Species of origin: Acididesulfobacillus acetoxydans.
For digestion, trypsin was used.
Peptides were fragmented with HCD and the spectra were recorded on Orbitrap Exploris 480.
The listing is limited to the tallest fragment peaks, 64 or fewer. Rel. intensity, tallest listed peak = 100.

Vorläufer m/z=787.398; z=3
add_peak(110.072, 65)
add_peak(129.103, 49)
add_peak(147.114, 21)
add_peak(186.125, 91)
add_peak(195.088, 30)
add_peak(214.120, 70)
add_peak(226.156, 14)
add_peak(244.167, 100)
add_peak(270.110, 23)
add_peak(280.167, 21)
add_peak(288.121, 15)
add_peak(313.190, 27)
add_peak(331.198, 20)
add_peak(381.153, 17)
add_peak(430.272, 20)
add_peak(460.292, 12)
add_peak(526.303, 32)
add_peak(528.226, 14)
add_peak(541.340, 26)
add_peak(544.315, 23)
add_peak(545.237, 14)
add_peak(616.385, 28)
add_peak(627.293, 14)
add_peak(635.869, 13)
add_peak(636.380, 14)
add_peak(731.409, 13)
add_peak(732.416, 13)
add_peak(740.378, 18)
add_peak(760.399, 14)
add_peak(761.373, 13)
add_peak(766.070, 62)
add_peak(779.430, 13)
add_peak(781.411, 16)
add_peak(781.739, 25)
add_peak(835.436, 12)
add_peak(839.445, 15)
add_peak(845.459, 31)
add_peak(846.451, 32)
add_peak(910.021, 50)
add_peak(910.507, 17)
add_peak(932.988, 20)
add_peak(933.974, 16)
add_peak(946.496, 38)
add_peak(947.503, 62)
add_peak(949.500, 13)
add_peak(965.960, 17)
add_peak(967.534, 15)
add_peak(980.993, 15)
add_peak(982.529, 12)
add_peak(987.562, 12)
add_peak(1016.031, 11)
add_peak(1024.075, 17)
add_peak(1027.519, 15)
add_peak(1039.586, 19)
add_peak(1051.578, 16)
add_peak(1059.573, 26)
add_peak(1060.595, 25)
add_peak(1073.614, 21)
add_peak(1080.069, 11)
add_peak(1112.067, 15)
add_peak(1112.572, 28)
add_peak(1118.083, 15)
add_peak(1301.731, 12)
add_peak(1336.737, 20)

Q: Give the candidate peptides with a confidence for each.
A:
- HGADFVLVAPNRIDYM[Oxidation]DVSPK 99%

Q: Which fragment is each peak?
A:
* 147.114 = y1+
* 244.167 = y2+
* 331.198 = y3+
* 430.272 = y4+
* 761.373 = y13++
* 1112.067 = y20++
* 195.088 = b2+
* 381.153 = b4+
* 528.226 = b5+
* 627.293 = b6+
* 740.378 = b7+
* 839.445 = b8+
* 965.960 = b17++
* 129.103 = y1-H2O+
* 226.156 = y2-H2O+
* 313.190 = y3-H2O+
* 1080.069 = y20-CH4SO++
* 766.070 = precursor-CH4SO+++
* 110.072 = Imm-H
* 1112.572 = y20++ iso1